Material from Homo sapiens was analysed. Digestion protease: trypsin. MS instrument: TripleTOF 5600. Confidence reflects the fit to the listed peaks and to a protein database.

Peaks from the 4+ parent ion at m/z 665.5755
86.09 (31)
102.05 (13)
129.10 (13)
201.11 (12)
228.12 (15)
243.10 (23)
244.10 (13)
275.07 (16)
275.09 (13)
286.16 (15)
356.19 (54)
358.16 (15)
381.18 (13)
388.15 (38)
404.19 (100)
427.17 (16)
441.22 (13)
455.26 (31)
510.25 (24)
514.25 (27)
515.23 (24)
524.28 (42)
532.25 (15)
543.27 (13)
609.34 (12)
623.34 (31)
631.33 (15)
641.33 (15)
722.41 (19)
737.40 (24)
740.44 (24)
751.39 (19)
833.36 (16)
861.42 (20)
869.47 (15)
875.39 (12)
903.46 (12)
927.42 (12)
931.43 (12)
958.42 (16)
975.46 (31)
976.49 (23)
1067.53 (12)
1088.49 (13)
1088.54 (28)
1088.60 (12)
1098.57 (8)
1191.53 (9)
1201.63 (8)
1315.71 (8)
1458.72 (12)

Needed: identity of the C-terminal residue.
Lysine, i.e. K.

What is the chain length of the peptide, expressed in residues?
23 residues.

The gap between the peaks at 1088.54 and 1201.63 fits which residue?
Gap: 113.09 | Match: leucine or isoleucine (L/I) | Residue mass: 113.08

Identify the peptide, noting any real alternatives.
NQLVSVVEESVC[+57.0215]NLLNTEVQPC[+57.0215]K
Assignment confidence: 0.99
Alternatives: none

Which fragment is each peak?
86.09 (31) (n/a)
102.05 (13) (n/a)
129.10 (13) (n/a)
201.11 (12) (n/a)
228.12 (15) (n/a)
243.10 (23) (b2+)
244.10 (13) (n/a)
275.07 (16) (n/a)
275.09 (13) (n/a)
286.16 (15) (n/a)
356.19 (54) (b3+)
358.16 (15) (int VEE)
381.18 (13) (n/a)
388.15 (38) (n/a)
404.19 (100) (y3+)
427.17 (16) (n/a)
441.22 (13) (n/a)
455.26 (31) (b4+)
510.25 (24) (n/a)
514.25 (27) (y4-H2O+)
515.23 (24) (y4-NH3+)
524.28 (42) (b5-H2O+)
532.25 (15) (y4+)
543.27 (13) (n/a)
609.34 (12) (n/a)
623.34 (31) (n/a)
631.33 (15) (y5+)
641.33 (15) (n/a)
722.41 (19) (b7-H2O+)
737.40 (24) (n/a)
740.44 (24) (b7+)
751.39 (19) (n/a)
833.36 (16) (n/a)
861.42 (20) (y7+)
869.47 (15) (b8+)
875.39 (12) (n/a)
903.46 (12) (n/a)
927.42 (12) (n/a)
931.43 (12) (n/a)
958.42 (16) (y8-NH3+)
975.46 (31) (y8+)
976.49 (23) (n/a)
1067.53 (12) (b10-H2O+)
1088.49 (13) (n/a)
1088.54 (28) (y9+)
1088.60 (12) (n/a)
1098.57 (8) (n/a)
1191.53 (9) (n/a)
1201.63 (8) (y10+)
1315.71 (8) (n/a)
1458.72 (12) (n/a)

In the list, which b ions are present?
b2, b3, b4, b7 and b8.

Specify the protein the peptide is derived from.
Cell division cycle-associated protein 2 (CDCA2, Q69YH5), residues 511 to 533.